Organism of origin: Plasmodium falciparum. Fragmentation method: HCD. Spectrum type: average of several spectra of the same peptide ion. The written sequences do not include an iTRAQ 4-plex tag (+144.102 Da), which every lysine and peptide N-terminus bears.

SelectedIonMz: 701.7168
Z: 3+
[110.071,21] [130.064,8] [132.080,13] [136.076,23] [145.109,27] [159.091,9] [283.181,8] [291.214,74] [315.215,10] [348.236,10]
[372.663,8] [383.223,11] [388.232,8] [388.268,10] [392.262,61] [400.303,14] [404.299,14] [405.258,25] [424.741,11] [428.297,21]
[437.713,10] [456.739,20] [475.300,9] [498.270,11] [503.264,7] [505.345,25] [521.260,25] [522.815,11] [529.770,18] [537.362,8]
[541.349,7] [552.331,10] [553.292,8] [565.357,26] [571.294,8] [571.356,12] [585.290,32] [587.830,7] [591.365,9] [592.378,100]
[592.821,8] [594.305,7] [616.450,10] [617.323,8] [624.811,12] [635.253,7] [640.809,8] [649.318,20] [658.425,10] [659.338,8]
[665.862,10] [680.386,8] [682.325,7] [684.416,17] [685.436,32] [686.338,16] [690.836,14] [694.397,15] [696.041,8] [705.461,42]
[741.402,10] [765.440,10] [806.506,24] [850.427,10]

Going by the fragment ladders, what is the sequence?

Precursor neutral mass is 2102.129 Da (m/z 701.7168, charge state 3+).

The y ladder begins at 19.018 (water plus a proton) and is read from the C-terminus:
y1 291.214: +272.196 = K(+144.10)
y2 392.262: +101.048 = T
y3 505.345: +113.083 = L/I
y4 592.378: +87.033 = S
y5 705.461: +113.083 = L/I
y6 806.506: +101.045 = T
From: last y ion; to: whole peptide (MH+); difference: 1296.63 = residues not identified by this step

b series | from N-terminus | start H+ (1.007):
b2 315.215: +314.208 = a gap, perhaps A + V, or G + L/I, after taking off the terminal +144.10
b3 428.297: +113.082 = L/I
b4 565.357: +137.060 = H
b5 694.397: +129.040 = E
b6 765.440: +71.043 = A

The complement of y 806.506 lies 532.20 from b 765.440: residues not identified by this step

Together the steps give [314.208 Da]LHEA[532.20 Da]TLSLTK, with each open stretch written as its mass. I and L are not distinguished.

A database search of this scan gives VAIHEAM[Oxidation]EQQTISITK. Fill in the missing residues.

314.208 Da is [iTRAQ4plex]-VA, whose residues add up to 314.208.
532.20 Da is M[Oxidation]EQQ, whose residues add up to 532.195.
Peptide mass: 2102.129 Da (calculated).

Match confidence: 0.99
Ions assigned: 291.214 -> y1 | 392.262 -> y2 | 505.345 -> y3 | 592.378 -> y4 | 705.461 -> y5 | 806.506 -> y6 | 315.215 -> b2 | 428.297 -> b3 | 565.357 -> b4 | 283.181 -> b4^2 | 694.397 -> b5 | 765.440 -> b6 | 383.223 -> b6^2 | 456.739 -> b7^2 | 521.260 -> b8^2 | 585.290 -> b9^2 | 649.318 -> b10^2 | 522.815 -> y8-H2O^2 | 587.830 -> y9-NH3^2 | 640.809 -> b10-NH3^2 | 690.836 -> b11-H2O^2 | 400.303 -> a3 | 537.362 -> a4 | 680.386 -> p-CH4SO^3 | 696.041 -> p-NH3^3 | 110.071 -> immonium H | 145.109 -> intact tag